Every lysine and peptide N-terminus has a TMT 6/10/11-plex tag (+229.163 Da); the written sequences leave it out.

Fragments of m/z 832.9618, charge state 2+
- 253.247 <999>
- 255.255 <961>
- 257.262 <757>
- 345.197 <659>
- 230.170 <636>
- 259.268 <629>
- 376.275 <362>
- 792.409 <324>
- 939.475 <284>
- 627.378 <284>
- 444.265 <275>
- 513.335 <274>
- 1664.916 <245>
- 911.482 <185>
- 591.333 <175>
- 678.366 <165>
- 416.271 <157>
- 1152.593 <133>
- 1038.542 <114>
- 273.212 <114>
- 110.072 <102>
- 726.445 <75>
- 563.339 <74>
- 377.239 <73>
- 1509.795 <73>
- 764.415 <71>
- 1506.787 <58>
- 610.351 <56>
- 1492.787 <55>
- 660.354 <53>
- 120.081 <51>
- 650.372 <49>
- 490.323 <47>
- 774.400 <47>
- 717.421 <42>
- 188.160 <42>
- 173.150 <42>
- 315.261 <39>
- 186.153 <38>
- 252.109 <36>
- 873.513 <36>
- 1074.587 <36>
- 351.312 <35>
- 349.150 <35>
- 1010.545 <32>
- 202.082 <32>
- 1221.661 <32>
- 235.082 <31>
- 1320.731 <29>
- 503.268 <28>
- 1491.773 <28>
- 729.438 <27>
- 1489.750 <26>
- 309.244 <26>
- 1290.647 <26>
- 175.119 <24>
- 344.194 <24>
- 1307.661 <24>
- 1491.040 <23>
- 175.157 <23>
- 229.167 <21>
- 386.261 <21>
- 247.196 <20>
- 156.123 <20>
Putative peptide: DVFSNFVNHK [99%]
PTMs: only the fixed ones
Molecular formula: C71[13C]8H119N17[15N]2O20
Calculated monoisotopic mass: 1663.9088 Da
Explained intensity: 53%
Cleavages seen: 9 of 9
Identified fragments: 376.275 is y1 +K, 513.335 is y2 +H, 627.378 is y3 +N, 726.445 is y4 +V, 873.513 is y5 +F, 1074.587 is y7 +SN, 1221.661 is y8 +F, 1320.731 is y9 +V, 345.197 is b1 +D, 444.265 is b2 +V, 591.333 is b3 +F, 678.366 is b4 +S, 792.409 is b5 +N, 939.475 is b6 +F, 1038.542 is b7 +V, 1152.593 is b8 +N, 610.351 is y3-17, 660.354 is b4-18, 774.400 is b5-18, 416.271 is a2, 563.339 is a3, 650.372 is a4, 764.415 is a5, 911.482 is a6, 1010.545 is a7, 1664.916 is p, 349.150 is int FSN, 110.072 is imm(H), 120.081 is imm(F), 230.170 is tag ion

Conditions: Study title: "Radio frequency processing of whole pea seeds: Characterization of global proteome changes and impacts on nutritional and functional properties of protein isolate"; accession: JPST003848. The sample originates from Lathyrus oleraceus subsp. oleraceus. Recorded for this sample: material: seed protein isolate. Enzymatic digestion was performed using trypsin. Instrument for these spectra: Q Exactive.